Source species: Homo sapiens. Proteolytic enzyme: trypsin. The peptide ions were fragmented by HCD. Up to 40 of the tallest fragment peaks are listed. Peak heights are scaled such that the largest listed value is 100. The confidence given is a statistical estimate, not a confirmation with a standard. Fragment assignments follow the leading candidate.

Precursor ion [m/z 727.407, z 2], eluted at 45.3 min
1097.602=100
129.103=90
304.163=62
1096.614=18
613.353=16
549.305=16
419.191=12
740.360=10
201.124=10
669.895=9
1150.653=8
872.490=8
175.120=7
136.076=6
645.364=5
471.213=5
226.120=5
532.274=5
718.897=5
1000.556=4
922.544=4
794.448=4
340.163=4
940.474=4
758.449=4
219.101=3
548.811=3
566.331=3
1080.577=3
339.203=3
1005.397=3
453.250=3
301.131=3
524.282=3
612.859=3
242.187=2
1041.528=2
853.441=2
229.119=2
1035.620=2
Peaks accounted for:
| m/z | ion |
|---|---|
| 175.12 | y1 |
| 201.12 | a2 |
| 226.12 | internal PQ |
| 229.12 | b2 |
| 242.19 | internal LK |
| 304.16 | y2 |
| 339.20 | b3-H2O |
| 340.16 | internal PQN |
| 419.19 | y3 |
| 453.25 | internal PQNL |
| 532.27 | y4 |
| 549.31 | y9²⁺ |
| 566.33 | internal PQNLL |
| 613.35 | y10²⁺ |
| 645.36 | y5 |
| 669.90 | y11²⁺ |
| 718.90 | precursor-NH3²⁺ |
| 758.45 | y6 |
| 872.49 | y7 |
| 922.54 | b8 |
| 1000.56 | y8 |
| 1035.62 | b9 |
| 1080.58 | y9-NH3 |
| 1097.60 | y9 |
| 1150.65 | b10 |
Call: DLKPQNLLIN[Deamidated]ER
P(correct): 99%
Mods: deamidation on N10 | Elemental formula: C63H108N18O21 | Share of listed intensity explained: 66% | Bond coverage: 11 of 11 | Observed mass: 1452.799 Da | Order not shown by the fragments: none